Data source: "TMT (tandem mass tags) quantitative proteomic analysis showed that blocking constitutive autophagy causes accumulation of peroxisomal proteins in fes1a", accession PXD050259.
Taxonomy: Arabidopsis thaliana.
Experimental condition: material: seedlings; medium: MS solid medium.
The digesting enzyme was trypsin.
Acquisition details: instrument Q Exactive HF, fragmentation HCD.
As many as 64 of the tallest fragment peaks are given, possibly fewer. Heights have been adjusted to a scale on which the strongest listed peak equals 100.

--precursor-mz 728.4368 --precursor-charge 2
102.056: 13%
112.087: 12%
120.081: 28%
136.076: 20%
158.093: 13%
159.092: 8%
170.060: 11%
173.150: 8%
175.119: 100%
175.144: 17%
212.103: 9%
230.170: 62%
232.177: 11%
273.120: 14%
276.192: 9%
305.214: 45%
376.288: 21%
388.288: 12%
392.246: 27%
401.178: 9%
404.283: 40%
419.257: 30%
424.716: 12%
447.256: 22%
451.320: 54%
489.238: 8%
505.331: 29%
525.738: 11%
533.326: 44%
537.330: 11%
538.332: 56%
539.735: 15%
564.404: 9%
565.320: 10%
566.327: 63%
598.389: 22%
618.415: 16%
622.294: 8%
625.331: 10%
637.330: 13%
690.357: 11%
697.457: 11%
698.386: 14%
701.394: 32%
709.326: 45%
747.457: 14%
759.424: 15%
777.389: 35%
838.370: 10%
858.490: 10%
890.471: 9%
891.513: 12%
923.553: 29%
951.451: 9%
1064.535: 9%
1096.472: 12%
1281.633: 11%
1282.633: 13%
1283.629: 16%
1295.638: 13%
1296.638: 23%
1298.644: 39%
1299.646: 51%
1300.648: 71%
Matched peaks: 102.056 is imm. E; 120.081 is imm. F; 305.214 is whole tag; 376.288 is a1+; 404.283 is b1+; 451.320 is y1+; 505.331 is a2+; 533.326 is b2+; 598.389 is y2+; 697.457 is y3+; 759.424 is b4+; 858.490 is b5+; 923.553 is y5+
Likeliest peptide: [TMTpro]-VEPEVFK[TMTpro]
Confidence: almost certain
Could also be: none found
Mods: a TMTpro tag on the N-terminus and a TMTpro tag on K7 | Formula: C56[13C]14H112N10[15N]4O18 | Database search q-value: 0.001 | Precursor neutral mass: 1454.859 Da | Order not shown by the fragments: P3-E4
Likely interfering peptide: [TMTpro]-SLIESGFGADR [z=2] - 175.119 is y1+; 618.415 is b3+; 622.294 is y6+; 709.326 is y7+; 747.457 is b4+; 838.370 is y8+; 891.513 is b6+; 951.451 is y9+; 1064.535 is y10+